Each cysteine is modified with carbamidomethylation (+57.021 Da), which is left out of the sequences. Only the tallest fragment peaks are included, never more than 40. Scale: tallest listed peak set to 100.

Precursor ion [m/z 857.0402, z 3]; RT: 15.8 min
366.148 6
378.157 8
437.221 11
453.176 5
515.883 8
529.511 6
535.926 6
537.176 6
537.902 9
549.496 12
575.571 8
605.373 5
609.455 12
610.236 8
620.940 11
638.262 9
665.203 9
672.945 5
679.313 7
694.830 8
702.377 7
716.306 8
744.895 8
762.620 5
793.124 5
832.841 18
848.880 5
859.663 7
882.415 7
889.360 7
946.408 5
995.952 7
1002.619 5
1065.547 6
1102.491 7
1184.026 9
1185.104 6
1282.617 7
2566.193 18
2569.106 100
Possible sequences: {"MAYVDVINAHM[+15.9949]GADDDTTLDEEK": "60%"}
Precursor neutral mass: 2568.099 Da
Interpreted peaks: b3 = 366.148 | b6 = 679.313 | y16^2 = 889.360 | y20^2 = 1102.491 | y21^2 = 1184.026 | parent = 2569.106

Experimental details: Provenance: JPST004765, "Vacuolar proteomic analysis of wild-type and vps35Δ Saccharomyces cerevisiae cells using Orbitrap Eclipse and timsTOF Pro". Derived from Saccharomyces cerevisiae. The sample: strain: BY4741; material: isolated vacuoles; genotype: wild type; time: stationary phase. The proteins underwent trypsin digestion.